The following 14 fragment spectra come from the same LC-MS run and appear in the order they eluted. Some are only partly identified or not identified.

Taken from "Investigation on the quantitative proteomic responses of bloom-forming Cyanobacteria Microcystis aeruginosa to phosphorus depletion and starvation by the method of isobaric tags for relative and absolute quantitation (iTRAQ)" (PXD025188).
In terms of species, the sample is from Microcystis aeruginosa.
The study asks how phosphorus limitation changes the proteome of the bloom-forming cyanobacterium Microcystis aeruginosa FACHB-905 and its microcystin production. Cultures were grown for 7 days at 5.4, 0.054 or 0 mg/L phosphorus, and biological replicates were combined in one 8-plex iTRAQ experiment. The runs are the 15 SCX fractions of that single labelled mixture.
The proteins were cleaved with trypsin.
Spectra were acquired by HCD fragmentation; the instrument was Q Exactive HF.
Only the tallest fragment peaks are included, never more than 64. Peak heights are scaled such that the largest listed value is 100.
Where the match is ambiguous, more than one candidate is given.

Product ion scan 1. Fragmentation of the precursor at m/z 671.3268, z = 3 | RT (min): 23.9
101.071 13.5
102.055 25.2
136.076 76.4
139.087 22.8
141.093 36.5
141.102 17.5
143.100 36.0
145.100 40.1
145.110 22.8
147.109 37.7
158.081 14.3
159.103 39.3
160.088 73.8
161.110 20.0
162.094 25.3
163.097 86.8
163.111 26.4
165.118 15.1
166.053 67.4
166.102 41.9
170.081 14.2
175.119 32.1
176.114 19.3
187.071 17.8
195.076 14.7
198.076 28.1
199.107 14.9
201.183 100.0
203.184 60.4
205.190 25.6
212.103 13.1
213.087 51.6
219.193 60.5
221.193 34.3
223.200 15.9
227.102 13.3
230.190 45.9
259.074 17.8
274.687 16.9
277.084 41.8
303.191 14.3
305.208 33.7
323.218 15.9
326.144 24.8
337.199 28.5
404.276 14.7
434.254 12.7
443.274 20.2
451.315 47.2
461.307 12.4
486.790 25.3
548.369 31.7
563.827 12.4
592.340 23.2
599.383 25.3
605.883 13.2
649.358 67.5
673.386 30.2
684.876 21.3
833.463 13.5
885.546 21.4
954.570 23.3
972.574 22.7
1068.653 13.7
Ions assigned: {"102.055": "E immonium", "136.076": "Y immonium", "166.053": "y_1", "212.103": "internal PGG", "277.084": "y_2-H2O", "326.144": "internal PGGN", "337.199": "b_3^2", "443.274": "b_5^2", "461.307": "b_1", "486.790": "b_6^2", "563.827": "b_8^2", "592.340": "b_9^2", "649.358": "b_10^2", "673.386": "b_3", "684.876": "b_11^2", "885.546": "b_5", "954.570": "b_6-H2O", "972.574": "b_6"}
Top candidate: (itraq8)-RPDIVSPGGNAYGEEM(ox)
Certainty: 99%
Error: -1.9 ppm
Protein's organism: Microcystis aeruginosa
Specificity: one end was not made by the enzyme

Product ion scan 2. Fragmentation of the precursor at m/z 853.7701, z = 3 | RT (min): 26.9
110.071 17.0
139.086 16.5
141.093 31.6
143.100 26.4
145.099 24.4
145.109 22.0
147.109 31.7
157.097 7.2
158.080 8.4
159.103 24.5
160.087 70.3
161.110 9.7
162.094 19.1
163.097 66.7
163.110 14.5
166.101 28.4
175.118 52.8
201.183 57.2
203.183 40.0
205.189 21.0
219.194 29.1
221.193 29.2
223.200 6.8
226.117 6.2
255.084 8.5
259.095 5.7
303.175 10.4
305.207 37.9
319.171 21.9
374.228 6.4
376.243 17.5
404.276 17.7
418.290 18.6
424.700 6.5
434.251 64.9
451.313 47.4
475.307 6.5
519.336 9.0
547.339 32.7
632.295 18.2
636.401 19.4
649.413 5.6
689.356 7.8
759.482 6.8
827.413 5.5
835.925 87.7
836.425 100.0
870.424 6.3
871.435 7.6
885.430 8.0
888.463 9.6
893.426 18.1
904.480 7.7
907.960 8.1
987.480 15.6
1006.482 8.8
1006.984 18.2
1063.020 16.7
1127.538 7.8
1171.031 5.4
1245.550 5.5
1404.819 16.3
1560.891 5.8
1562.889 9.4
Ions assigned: {"160.087": "y_3^2", "175.118": "y_1", "319.171": "y_3", "434.251": "b_1", "519.336": "a_2", "547.339": "b_2", "632.295": "y_6", "827.413": "y_16-NH3^2", "835.925": "y_16^2", "836.425": "y_16^2+i", "888.463": "b_5", "893.426": "y_17^2", "987.480": "y_10", "1006.482": "y_19^2", "1006.984": "y_19^2+i", "1063.020": "y_20^2", "1245.550": "y_12"}
Top candidate: (itraq8)-ELPEDGVIREEGANIPSQ(deam)SGR with an M+1 precursor
Certainty: 25%
Other candidates: something unlisted (prob. 75%)

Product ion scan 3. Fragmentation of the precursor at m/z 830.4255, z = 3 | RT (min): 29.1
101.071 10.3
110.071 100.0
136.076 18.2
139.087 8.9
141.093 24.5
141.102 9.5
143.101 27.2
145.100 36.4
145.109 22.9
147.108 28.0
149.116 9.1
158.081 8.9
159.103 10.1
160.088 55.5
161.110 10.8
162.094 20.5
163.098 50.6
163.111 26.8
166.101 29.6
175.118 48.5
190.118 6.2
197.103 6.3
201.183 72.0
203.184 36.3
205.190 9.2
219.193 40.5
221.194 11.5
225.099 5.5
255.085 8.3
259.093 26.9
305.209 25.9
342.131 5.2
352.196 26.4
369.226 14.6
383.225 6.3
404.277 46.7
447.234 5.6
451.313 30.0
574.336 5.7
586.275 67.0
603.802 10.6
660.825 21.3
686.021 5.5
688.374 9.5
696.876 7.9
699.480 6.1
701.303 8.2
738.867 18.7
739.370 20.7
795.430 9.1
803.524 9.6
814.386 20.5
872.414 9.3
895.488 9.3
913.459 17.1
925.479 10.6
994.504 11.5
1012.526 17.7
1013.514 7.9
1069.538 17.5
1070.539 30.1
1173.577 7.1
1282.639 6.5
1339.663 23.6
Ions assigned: {"110.071": "H immonium", "175.118": "y_1", "305.209": "cleaved tag", "352.196": "y_3-NH3", "369.226": "y_3", "404.277": "b_1", "586.275": "y_5", "603.802": "b_9^2", "660.825": "b_11^2", "701.303": "y_6", "738.867": "b_13^2", "739.370": "b_13^2+i", "814.386": "y_7", "913.459": "y_8", "925.479": "b_6", "994.504": "b_7-H2O", "1012.526": "b_7", "1069.538": "y_10", "1070.539": "y_10+i", "1282.639": "y_13", "1339.663": "y_14"}
Top candidate: (itraq8)-VSTFGESHGGGVGVVIDGC(cam)PPR with an M+1 precursor
Certainty: 99%
Protein's organism: Microcystis aeruginosa

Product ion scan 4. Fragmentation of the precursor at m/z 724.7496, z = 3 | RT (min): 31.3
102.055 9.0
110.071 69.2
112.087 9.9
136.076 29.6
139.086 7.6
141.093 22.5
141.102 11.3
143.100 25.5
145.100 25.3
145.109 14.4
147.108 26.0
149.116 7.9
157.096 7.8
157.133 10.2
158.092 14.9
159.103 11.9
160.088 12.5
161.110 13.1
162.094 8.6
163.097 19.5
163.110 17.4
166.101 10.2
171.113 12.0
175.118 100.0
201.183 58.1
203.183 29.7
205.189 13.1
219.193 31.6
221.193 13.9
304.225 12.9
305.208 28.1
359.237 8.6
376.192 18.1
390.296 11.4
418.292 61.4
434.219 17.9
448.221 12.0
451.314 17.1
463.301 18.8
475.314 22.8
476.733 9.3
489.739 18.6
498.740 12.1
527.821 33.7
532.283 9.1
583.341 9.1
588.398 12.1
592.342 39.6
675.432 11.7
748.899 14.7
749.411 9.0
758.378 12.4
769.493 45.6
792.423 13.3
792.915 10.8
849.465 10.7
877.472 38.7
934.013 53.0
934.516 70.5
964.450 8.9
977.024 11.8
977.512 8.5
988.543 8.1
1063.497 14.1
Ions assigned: {"102.055": "E immonium", "112.087": "R-NH3 immonium", "158.092": "y_1-NH3", "175.118": "y_1", "359.237": "y_3", "390.296": "a_1", "418.292": "b_1", "463.301": "y_8^2", "475.314": "b_2", "527.821": "y_9^2", "583.341": "y_10-H2O^2", "588.398": "b_3", "592.342": "y_10^2", "675.432": "b_4", "748.899": "y_13^2", "769.493": "y_7", "792.423": "y_14^2", "877.472": "y_16^2", "934.013": "b_15-NH3^2", "934.516": "b_15-NH3^2+i", "988.543": "b_7"}
Top candidate: (itraq8)-LGLSPTDEERPTLVAIR with an M+1 precursor
Certainty: 99%
Protein's organism: Microcystis aeruginosa

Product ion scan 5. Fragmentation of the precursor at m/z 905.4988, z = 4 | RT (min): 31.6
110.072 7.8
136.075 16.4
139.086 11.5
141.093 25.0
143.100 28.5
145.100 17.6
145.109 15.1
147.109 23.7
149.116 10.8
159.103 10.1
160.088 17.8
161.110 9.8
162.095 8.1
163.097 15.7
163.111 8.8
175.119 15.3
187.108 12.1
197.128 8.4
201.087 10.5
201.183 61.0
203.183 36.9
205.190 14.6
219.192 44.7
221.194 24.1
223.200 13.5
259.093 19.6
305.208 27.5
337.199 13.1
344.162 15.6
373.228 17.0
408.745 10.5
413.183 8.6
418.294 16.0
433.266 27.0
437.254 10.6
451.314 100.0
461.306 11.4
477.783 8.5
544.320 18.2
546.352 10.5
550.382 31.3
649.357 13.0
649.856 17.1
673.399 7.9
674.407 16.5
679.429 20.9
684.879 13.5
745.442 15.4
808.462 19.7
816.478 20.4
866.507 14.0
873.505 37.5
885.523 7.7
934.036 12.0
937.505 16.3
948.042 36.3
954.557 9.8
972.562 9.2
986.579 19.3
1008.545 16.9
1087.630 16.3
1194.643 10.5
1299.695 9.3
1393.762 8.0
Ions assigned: {"136.075": "Y immonium", "305.208": "cleaved tag", "344.162": "internal PVM(ox)", "433.266": "b_1", "451.314": "y_1", "546.352": "b_2", "550.382": "y_2", "674.407": "b_3", "679.429": "y_3", "745.442": "b_4", "808.462": "y_4", "816.478": "b_5", "866.507": "b_11^2", "873.505": "b_6", "937.505": "y_5", "948.042": "b_12^2", "986.579": "b_7", "1008.545": "y_6", "1087.630": "b_8", "1194.643": "y_8", "1299.695": "b_10"}
Top candidate: (itraq8)-QLQAAGLTPDK(itraq8)YPVM(ox)SVSVAEEEVK(itraq8) with an M+1 precursor
Certainty: 99%
Protein's organism: Microcystis aeruginosa

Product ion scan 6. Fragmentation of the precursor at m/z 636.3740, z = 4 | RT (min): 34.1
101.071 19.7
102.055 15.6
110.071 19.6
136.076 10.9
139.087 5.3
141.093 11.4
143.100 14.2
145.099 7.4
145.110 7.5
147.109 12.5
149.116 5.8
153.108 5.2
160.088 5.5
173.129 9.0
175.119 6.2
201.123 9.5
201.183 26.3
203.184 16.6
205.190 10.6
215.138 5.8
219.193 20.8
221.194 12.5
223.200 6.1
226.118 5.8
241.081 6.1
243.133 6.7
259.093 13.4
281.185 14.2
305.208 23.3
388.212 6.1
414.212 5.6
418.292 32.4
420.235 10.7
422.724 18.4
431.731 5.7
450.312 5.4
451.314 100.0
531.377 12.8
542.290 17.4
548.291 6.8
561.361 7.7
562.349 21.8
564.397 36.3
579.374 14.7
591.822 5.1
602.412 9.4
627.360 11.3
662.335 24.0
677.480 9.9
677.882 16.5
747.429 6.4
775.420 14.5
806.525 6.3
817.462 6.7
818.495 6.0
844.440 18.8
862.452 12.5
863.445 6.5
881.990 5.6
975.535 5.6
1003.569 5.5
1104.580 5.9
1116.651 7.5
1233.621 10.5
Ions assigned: {"101.071": "Q immonium", "110.071": "H immonium", "305.208": "cleaved tag", "418.292": "b_1", "451.314": "y_1", "531.377": "b_2", "561.361": "y_2-H2O", "562.349": "y_2-NH3", "579.374": "y_2", "602.412": "b_3", "627.360": "b_9^2", "677.882": "b_10^2", "817.462": "b_13-H2O^2", "818.495": "b_5", "881.990": "b_14-NH3^2", "1003.569": "b_7", "1116.651": "b_8"}
Top candidate: (itraq8)-ILATN(deam)GQIHTPLSQALQK(itraq8)
Certainty: 95%
Error: -2.8 ppm
Protein's organism: Microcystis aeruginosa

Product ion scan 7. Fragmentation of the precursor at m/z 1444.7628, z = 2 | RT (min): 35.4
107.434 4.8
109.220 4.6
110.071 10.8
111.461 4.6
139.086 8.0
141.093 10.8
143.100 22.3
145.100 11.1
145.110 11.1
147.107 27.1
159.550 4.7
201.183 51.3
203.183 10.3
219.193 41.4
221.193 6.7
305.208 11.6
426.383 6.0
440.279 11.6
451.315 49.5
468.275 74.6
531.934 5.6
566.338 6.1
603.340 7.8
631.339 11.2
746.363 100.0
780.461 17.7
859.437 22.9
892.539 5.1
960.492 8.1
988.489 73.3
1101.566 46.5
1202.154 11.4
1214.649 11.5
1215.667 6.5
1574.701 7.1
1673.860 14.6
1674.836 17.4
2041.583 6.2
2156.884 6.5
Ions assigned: {"110.071": "H immonium", "305.208": "cleaved tag", "440.279": "a_1", "451.315": "y_1", "468.275": "b_1", "566.338": "y_2", "603.340": "a_2", "631.339": "b_2", "746.363": "b_3", "780.461": "y_4", "859.437": "b_4", "960.492": "a_5", "988.489": "b_5", "1101.566": "b_6", "1214.649": "b_7", "1215.667": "y_8-H2O", "1673.860": "y_12"}
Top candidate: (itraq8)-YYDIELLPVDEQSTHTIDK(itraq8) with an M+1 precursor
Certainty: 98%
Protein's organism: Microcystis aeruginosa

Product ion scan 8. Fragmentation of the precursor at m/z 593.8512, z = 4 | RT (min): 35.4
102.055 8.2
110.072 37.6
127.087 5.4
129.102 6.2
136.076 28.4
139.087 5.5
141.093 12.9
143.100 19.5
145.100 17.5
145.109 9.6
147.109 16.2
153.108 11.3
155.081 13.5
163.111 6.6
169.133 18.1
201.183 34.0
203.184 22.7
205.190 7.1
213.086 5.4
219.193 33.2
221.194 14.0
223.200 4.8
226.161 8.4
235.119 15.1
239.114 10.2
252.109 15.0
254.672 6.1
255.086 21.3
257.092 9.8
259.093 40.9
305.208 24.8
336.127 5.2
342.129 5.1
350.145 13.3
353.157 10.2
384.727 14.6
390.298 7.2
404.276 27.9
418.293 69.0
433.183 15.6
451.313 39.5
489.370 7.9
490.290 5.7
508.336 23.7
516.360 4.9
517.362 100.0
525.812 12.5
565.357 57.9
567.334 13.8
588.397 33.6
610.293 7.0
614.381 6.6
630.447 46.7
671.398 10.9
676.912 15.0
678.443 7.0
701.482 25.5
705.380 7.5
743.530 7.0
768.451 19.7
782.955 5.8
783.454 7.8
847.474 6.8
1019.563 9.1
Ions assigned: {"102.055": "E immonium", "110.072": "H immonium", "226.161": "y_1^2", "254.672": "y_2^2", "305.208": "cleaved tag", "342.129": "internal PDE", "353.157": "internal THN", "390.298": "a_1", "418.293": "b_1", "451.313": "y_1", "489.370": "a_2", "508.336": "y_2", "517.362": "b_2", "565.357": "y_3", "630.447": "b_3", "676.912": "b_10^2", "678.443": "y_4", "743.530": "b_4", "782.955": "b_12^2", "783.454": "b_12^2+i", "847.474": "b_13^2", "1019.563": "y_7"}
Top candidate: (itraq8)-LVILGTVTHNPDELGGK(itraq8) with an M+1 precursor
Certainty: 99%
Protein's organism: Microcystis aeruginosa

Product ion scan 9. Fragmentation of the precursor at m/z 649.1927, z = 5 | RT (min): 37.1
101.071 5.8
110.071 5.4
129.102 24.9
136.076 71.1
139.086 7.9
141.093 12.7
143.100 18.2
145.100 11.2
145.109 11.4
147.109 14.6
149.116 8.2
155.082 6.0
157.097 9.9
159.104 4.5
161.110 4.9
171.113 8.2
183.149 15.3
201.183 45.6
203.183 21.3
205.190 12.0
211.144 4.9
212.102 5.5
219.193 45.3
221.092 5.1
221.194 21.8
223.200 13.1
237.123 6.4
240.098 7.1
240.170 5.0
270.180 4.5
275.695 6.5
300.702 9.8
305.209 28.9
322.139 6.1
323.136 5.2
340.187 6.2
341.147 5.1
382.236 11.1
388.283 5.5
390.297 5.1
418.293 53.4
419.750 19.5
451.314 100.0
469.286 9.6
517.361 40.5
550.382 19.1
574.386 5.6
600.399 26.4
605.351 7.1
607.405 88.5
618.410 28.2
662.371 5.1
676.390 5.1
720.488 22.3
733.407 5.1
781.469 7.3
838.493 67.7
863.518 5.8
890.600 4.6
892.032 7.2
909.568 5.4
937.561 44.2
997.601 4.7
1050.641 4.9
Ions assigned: {"101.071": "Q immonium", "129.102": "internal GV-CO", "136.076": "Y immonium", "155.082": "internal GP", "157.097": "internal GV", "171.113": "internal GL", "183.149": "internal PI-CO", "211.144": "internal PI", "221.092": "internal YG", "270.180": "internal GVL", "275.695": "y_2^2", "305.209": "cleaved tag", "322.139": "internal TYG", "340.187": "internal PIE", "390.297": "a_1", "418.293": "b_1", "451.314": "y_1", "517.361": "b_2", "550.382": "y_2", "600.399": "b_3-H2O", "605.351": "internal GDK(itraq8)", "607.405": "y_3", "618.410": "b_3", "662.371": "internal GDK(itraq8)G", "676.390": "internal AGDK(itraq8)", "720.488": "y_4", "781.469": "b_4", "838.493": "b_5", "863.518": "b_11^2", "890.600": "y_6", "892.032": "b_12^2", "909.568": "a_6", "937.561": "b_6", "1050.641": "b_7"}
Top candidate: (itraq8)-LVTYGVLAGDK(itraq8)GPIEQTGLIGVK(itraq8) with an M+1 precursor
Certainty: 98%
Protein's organism: Microcystis aeruginosa

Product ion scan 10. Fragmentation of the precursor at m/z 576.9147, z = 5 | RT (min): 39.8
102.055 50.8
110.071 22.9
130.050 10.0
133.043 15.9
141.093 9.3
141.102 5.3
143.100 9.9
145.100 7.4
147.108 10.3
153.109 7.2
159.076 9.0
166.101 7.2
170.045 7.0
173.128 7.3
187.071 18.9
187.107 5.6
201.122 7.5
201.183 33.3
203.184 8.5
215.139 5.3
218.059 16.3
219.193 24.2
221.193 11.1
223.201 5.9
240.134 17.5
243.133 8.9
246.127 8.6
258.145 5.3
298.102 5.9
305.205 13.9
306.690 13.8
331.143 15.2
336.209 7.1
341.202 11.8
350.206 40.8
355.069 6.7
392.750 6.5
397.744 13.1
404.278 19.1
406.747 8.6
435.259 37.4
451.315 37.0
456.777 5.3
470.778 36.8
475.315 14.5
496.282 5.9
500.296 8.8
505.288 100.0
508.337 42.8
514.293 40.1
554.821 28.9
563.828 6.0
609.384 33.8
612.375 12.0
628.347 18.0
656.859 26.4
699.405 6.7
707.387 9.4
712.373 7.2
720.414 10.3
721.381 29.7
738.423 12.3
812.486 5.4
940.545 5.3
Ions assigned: {"102.055": "E immonium", "110.071": "H immonium", "133.043": "C(cam) immonium", "159.076": "internal AS", "173.128": "internal SI-CO", "187.071": "internal EG", "187.107": "internal SV", "201.122": "internal SI", "215.139": "internal EL-CO", "218.059": "internal GC(cam)", "240.134": "internal SIG-H2O", "243.133": "internal EL", "258.145": "internal SIG", "306.690": "b_3^2", "331.143": "internal LGC(cam)", "341.202": "b_4-H2O^2", "350.206": "b_4^2", "397.744": "b_5-H2O^2", "404.278": "b_1", "406.747": "b_5^2", "435.259": "b_6^2", "451.315": "y_1", "470.778": "b_7^2", "475.315": "b_2", "505.288": "b_8-H2O^2", "508.337": "y_2", "514.293": "b_8^2", "554.821": "y_8^2", "563.828": "b_9^2", "609.384": "y_3", "612.375": "b_3", "628.347": "b_10^2", "656.859": "b_11^2", "699.405": "b_4", "712.373": "b_12-H2O^2", "720.414": "y_4-H2O", "721.381": "b_12^2", "738.423": "y_4", "812.486": "b_5", "940.545": "b_7"}
Top candidate: (itraq8)-VAHSIGASVEGELGC(cam)LGSLETGK(itraq8) with an M+1 precursor
Certainty: 99%
Protein's organism: Microcystis aeruginosa

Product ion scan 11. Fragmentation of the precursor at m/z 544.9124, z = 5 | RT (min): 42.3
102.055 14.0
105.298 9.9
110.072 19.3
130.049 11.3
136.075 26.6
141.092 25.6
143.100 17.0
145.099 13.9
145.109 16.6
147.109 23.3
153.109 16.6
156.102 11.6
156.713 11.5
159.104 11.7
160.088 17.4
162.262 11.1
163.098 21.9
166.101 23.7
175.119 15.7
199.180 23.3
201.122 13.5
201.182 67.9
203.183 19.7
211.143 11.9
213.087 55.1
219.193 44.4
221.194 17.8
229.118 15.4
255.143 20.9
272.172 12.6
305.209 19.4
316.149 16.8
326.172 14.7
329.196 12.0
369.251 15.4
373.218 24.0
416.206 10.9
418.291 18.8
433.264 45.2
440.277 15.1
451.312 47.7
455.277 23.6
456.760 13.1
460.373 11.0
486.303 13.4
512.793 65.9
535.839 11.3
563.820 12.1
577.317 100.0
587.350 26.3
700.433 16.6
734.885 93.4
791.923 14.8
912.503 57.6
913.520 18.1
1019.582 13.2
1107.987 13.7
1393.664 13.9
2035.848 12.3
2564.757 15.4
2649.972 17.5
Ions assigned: {"102.055": "E immonium", "175.119": "y_1", "255.143": "y_2-NH3", "272.172": "y_2", "316.149": "internal ISD", "326.172": "internal LPD", "373.218": "y_3", "455.277": "b_3^2", "456.760": "y_8^2", "486.303": "y_4", "512.793": "b_4^2", "577.317": "b_5^2", "587.350": "y_5", "700.433": "y_6", "734.885": "b_8^2", "912.503": "y_8"}
Top candidate: (itraq8)-K(itraq8)GDDEISDILLPDLTLTPR with an M+1 precursor
Certainty: 99%

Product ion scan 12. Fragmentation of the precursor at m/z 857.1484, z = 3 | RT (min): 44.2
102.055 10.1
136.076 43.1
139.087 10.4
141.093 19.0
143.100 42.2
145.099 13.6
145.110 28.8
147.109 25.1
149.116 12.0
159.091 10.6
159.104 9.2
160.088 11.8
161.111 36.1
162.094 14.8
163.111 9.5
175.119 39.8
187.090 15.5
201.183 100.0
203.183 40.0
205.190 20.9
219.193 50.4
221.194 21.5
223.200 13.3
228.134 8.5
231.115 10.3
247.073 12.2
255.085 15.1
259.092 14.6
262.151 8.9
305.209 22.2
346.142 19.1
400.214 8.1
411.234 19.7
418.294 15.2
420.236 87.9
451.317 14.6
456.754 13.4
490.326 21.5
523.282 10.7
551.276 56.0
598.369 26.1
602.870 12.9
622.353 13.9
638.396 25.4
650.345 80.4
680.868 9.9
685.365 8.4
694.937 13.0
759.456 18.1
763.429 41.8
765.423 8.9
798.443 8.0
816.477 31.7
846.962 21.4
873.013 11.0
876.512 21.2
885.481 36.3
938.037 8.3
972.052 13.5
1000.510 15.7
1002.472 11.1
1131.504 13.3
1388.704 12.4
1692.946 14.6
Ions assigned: {"136.076": "Y immonium", "175.119": "y_1", "262.151": "y_2", "305.209": "cleaved tag", "420.236": "b_1", "523.282": "a_2", "551.276": "b_2", "622.353": "a_3", "650.345": "b_3", "685.365": "y_5", "763.429": "b_4", "798.443": "y_6", "846.962": "y_11^2", "876.512": "b_5", "885.481": "y_7", "1000.510": "y_8", "1692.946": "y_11"}
Top candidate: (itraq8)-DMVILPYK(itraq8)DSLYLFSR with an M+1 precursor
Certainty: 99%
Protein's organism: Microcystis aeruginosa

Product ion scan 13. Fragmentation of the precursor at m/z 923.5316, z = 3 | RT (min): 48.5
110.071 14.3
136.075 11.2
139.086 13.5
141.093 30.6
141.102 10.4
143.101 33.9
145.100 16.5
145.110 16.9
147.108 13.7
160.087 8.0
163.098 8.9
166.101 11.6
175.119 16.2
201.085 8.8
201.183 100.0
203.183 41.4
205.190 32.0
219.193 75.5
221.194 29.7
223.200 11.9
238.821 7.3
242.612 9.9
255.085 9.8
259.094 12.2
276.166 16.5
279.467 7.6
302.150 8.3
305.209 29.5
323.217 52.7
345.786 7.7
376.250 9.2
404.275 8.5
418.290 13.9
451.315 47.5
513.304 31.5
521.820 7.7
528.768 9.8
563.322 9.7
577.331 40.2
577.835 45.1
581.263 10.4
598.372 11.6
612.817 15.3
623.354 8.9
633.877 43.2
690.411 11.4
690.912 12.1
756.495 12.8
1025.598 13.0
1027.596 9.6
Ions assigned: {"305.209": "cleaved tag", "451.315": "y_1", "513.304": "b_7^2", "577.331": "b_8^2", "577.835": "b_8^2+i", "633.877": "b_9^2", "690.411": "b_10^2", "690.912": "b_10^2+i", "756.495": "b_4", "1025.598": "b_7"}
Top candidate: (itraq8)-RPVVPGDQLIM(ox)TVELLSFK(itraq8) with an M+2 precursor
Certainty: 65%
Other candidates: something unlisted (prob. 35%)

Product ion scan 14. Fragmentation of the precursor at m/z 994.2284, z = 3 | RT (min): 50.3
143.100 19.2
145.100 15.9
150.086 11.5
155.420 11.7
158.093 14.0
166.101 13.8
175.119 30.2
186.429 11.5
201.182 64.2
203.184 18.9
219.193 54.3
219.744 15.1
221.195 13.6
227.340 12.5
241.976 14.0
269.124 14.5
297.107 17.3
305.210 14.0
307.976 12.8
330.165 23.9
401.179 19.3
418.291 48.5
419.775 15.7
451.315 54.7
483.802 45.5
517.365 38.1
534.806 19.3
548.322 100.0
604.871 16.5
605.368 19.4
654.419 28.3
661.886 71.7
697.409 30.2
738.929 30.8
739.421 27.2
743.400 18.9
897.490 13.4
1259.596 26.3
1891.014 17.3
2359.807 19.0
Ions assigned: {"305.210": "cleaved tag", "418.291": "b_1", "419.775": "b_5^2", "451.315": "y_1", "483.802": "b_6^2", "517.365": "b_2", "548.322": "b_7^2", "604.871": "b_8^2", "605.368": "b_8^2+i", "654.419": "b_3", "661.886": "b_9^2", "697.409": "b_10^2", "738.929": "b_11-H2O^2", "739.421": "b_11-NH3^2"}
Top candidate: (itraq8)-LVHLAQEINATLLTNDYNLSK(itraq8) with an M+2 precursor
Certainty: 75%
Other candidates: (itraq8)-LVHLAQEINATLLTNDYN(deam)LSK(itraq8) with an M+1 precursor (prob. 10%); (itraq8)-LVHLAQEINATLLTN(deam)DYNLSK(itraq8) with an M+1 precursor (prob. 10%)
Either deamidation, or the instrument picked a heavier isotope.
Protein's organism: Microcystis aeruginosa